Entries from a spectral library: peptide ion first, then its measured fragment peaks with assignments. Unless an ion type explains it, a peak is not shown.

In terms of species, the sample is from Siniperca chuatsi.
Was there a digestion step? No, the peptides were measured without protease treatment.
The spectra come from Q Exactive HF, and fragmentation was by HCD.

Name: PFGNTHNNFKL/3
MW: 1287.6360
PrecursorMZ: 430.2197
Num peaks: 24
110.072 517 immonium H
120.081 999 immonium F
132.102 362 y1
217.133 957 a2
243.171 75 y2-NH3
245.128 236 b2
260.197 301 y2
327.653 72 b6(2+)
366.151 66 internal HNN
376.161 85 b7-NH3(2+)
384.675 196 b7(2+)
410.178 56 internal GNTH
416.193 55 b4
441.696 312 b8(2+)
499.231 63 b5-H2O
513.224 70 internal HNNF
514.248 74 y9-NH3(2+)
522.764 144 y9(2+)
587.785 60 y10-NH3(2+)
588.282 78 y10-NH3(2+) 13C
596.296 74 y10(2+)
635.349 86 y5
654.296 55 b6
772.411 82 y6
How sure: 99%